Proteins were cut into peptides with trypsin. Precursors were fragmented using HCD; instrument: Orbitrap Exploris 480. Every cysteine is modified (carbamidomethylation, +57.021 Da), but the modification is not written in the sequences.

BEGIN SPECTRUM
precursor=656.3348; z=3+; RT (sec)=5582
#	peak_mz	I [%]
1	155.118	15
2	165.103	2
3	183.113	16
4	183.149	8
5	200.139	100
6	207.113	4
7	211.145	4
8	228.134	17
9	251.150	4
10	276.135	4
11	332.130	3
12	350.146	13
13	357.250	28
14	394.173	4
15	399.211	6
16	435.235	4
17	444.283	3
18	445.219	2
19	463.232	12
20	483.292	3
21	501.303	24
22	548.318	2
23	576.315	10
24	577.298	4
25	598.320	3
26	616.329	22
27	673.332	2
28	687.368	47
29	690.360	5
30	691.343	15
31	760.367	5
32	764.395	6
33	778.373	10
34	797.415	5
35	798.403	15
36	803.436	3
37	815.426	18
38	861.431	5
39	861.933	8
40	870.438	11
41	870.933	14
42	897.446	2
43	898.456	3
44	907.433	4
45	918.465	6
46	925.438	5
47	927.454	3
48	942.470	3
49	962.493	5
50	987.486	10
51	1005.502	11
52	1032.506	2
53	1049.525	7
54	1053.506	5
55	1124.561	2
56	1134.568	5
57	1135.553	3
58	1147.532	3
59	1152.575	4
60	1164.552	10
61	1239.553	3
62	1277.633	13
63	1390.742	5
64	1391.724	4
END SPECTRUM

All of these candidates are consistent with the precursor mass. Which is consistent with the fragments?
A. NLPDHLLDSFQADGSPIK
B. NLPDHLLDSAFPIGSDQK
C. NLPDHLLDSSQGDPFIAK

A, which is NLPDHLLDSFQADGSPIK. Ion matches (b and y): 18 for A, 12 for B and 12 for C.

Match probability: 99%
Annotated peaks: 183.15 = LP-CO internal; 200.14 = a2; 211.15 = LP internal; 228.13 = b2; 251.15 = HL internal; 276.14 = FQ internal; 350.15 = PDH internal; 357.25 = y3; 399.21 = y8-H2O^2; 444.28 = y4; 463.23 = LPDH internal; 483.29 = y5-H2O; 501.30 = y5; 576.32 = PDHLL internal; 598.32 = y6-H2O; 616.33 = y6; 673.33 = b6-NH3; 687.37 = y7; 690.36 = b6; 691.34 = PDHLLD internal; 764.40 = y14^2; 797.42 = y8-H2O; 798.40 = y8-NH3; 803.44 = b7; 815.43 = y8; 861.43 = y16-H2O^2; 861.93 = y16-H2O^2 isotope; 870.44 = y16^2; 870.93 = y16^2 isotope; 918.47 = b8; 962.49 = y9; 987.49 = b9-H2O; 1005.50 = b9; 1032.51 = y10-NH3; 1049.53 = y10; 1134.57 = b10-H2O; 1135.55 = b10-NH3; 1147.53 = y11-NH3; 1152.58 = b10; 1164.55 = y11; 1277.63 = y12